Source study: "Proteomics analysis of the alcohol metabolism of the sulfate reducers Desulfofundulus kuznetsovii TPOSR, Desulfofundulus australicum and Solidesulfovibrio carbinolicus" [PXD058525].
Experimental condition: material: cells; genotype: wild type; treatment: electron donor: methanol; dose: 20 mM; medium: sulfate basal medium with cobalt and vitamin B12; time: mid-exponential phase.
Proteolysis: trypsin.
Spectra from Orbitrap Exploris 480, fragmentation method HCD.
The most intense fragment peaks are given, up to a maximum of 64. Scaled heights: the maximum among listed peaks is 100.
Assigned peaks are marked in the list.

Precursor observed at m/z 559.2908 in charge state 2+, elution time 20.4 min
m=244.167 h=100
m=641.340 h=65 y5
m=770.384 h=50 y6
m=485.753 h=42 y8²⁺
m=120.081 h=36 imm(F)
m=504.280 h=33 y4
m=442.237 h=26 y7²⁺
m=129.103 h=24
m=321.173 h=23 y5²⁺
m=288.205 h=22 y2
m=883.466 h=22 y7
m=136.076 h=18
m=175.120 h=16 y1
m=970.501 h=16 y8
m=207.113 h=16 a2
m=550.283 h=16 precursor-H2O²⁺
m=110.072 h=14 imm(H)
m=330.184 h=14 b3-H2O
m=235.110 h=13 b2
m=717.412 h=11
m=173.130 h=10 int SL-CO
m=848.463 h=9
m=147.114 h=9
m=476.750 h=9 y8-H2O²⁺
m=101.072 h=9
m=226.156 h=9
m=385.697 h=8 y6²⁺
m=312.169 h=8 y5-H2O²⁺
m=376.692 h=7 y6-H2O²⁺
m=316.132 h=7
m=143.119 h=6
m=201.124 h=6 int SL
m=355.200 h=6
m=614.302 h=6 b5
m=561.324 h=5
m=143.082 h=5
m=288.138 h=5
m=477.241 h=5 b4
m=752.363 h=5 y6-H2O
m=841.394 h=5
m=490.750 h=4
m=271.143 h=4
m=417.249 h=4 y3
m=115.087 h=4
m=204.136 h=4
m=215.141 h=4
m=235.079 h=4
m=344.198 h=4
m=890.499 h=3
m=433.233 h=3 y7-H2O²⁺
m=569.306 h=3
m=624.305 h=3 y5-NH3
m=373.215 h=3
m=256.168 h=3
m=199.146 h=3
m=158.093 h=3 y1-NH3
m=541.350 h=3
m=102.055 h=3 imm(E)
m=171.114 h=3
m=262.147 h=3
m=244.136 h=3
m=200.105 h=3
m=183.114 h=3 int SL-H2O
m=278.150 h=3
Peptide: FSLEHSELR (prob. 0.99)
Chemical formula: C49H76N14O16 | Calculated mass: 1116.5564 Da | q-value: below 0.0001 | Protein match: M23 family peptidase (C3Y92_12960, A0A4P6HLM7) | Measured neutral mass: 1116.567 Da